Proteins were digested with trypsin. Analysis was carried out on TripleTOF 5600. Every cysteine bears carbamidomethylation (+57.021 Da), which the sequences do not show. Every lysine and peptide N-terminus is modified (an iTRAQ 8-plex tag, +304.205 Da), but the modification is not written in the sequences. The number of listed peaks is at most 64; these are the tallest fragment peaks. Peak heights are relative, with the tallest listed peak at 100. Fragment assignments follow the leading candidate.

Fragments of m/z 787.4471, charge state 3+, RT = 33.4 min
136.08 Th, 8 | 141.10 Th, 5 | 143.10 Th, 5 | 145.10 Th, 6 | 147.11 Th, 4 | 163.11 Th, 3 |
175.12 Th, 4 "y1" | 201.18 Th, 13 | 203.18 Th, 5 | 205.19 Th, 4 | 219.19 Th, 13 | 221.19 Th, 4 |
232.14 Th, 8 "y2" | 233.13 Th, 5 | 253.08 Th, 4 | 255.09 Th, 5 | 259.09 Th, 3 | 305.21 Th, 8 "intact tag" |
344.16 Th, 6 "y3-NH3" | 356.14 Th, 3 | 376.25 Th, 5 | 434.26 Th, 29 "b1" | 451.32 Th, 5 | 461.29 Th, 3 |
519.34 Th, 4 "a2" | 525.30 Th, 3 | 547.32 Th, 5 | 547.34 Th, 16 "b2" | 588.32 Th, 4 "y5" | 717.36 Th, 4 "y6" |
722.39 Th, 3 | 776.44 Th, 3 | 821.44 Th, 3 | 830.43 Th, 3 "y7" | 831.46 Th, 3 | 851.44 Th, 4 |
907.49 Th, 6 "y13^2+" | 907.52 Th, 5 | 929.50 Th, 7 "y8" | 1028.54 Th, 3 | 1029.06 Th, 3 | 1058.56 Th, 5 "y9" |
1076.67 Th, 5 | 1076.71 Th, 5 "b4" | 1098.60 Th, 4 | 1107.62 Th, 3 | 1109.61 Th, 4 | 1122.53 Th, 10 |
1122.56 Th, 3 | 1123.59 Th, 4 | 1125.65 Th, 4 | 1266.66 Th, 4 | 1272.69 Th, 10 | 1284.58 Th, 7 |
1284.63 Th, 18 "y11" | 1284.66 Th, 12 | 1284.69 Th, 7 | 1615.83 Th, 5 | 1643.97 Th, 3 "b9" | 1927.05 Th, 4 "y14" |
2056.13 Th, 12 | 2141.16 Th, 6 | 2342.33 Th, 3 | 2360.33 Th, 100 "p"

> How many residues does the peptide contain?
Length: 15 residues.

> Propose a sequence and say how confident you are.
  ELPKPEEVIEQVEGR, firm, 99%

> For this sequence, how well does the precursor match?
The mass error is -0.6 ppm, as the calculated m/z is 787.4476.

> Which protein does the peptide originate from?
La protein (Ahy_B10g104983, A0A444X700), residues 102 to 116.